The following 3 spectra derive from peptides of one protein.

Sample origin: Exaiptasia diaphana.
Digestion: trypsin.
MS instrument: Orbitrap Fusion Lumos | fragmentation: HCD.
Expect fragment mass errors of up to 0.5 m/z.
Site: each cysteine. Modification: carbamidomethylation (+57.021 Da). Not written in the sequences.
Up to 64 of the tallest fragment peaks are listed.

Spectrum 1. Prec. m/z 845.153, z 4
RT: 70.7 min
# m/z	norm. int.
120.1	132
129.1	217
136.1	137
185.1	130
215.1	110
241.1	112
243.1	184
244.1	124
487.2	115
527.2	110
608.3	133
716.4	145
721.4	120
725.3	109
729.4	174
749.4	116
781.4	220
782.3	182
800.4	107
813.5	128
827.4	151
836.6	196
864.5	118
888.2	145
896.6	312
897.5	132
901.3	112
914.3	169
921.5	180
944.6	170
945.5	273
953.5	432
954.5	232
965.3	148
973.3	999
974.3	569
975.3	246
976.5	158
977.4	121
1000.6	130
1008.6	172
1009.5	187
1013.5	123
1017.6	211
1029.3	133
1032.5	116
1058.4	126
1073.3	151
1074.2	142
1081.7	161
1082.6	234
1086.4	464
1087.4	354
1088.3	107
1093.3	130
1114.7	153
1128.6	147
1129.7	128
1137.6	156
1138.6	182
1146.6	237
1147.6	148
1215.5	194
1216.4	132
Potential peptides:
  RLEQSDDEIEEQNTEIQNLKDELTM[Oxidation]GQR - 99%
Labelled peaks: 973.3 (b8+) | 974.3 (b8+ isotope) | 1086.4 (b9+ or b18++) | 953.5 (y16++) | 896.6 (y15++) | 1146.6 (y19++) | 781.4 (y13++) | 129.1 (a1+) | 1017.6 (y17++) | 1215.5 (b10+) | 729.4 (b6+) | 965.3 (y8+) | 1029.3 (b17++) | 608.3 (y5+) | 1216.4 (b10+ isotope) | 1093.3 (y9+) | 721.4 (y6+) | 487.2 (b8++) | 527.2 (b4+)

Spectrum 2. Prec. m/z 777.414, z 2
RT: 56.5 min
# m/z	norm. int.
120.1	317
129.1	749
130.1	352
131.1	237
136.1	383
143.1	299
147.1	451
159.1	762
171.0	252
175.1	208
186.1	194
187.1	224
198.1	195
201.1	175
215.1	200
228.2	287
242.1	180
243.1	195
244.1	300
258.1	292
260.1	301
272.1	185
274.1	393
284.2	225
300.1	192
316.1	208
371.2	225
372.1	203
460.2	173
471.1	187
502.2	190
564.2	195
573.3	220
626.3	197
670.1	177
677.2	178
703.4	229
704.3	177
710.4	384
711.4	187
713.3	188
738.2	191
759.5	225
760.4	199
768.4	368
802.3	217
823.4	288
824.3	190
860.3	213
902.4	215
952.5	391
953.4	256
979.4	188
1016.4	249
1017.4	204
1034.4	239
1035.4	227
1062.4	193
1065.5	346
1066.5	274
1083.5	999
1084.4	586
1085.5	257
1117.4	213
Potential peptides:
  GTGSGELEIHLAEIK - 99%
Labelled peaks: 159.1 (b2+) | 129.1 (y1-H2O+) | 147.1 (y1+) | 952.5 (y8+) | 710.4 (y6+) | 768.4 (prec-H2O++) | 1065.5 (y9+) | 260.1 (y2+) | 823.4 (y7+) | 1066.5 (y9+ isotope) | 953.4 (y8+ isotope) | 371.2 (y3-H2O+) | 573.3 (y5+) | 626.3 (y11++) | 198.1 (b3-H2O+) | 243.1 (y2-NH3+) | 824.3 (y7+ isotope) | 713.3 (b8-H2O+) | 711.4 (y6+ isotope) | 471.1 (b6-H2O+) | 242.1 (y2-H2O+) | 670.1 (y12++) | 460.2 (y4+)

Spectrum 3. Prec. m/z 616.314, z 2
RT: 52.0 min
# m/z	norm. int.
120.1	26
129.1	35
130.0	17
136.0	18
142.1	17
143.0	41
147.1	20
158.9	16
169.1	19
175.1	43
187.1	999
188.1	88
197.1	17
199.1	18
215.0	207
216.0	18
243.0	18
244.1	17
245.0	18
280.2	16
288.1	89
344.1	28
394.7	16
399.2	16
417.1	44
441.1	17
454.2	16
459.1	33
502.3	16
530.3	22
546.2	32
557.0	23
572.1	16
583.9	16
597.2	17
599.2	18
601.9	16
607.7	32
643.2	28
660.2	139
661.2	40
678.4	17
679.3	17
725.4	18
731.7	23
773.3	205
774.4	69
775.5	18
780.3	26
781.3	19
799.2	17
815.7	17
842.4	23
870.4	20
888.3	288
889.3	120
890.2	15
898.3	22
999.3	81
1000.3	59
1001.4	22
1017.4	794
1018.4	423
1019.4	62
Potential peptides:
  TIEDLNEELR - 99%
Labelled peaks: 187.1 (a2+) | 1017.4 (y8+) | 1018.4 (y8+ isotope) | 888.3 (y7+) | 215.0 (b2+) | 773.3 (y6+) | 660.2 (y5+) | 889.3 (y7+ isotope) | 288.1 (y2+) | 999.3 (y8-H2O+) | 774.4 (y6+ isotope) | 417.1 (y3+) | 175.1 (y1+) | 661.2 (y5+ isotope) | 459.1 (b4+) | 546.2 (y4+) | 643.2 (y5-NH3+) | 344.1 (b3+)

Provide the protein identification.
Uncharacterized protein (A0A913XQA7).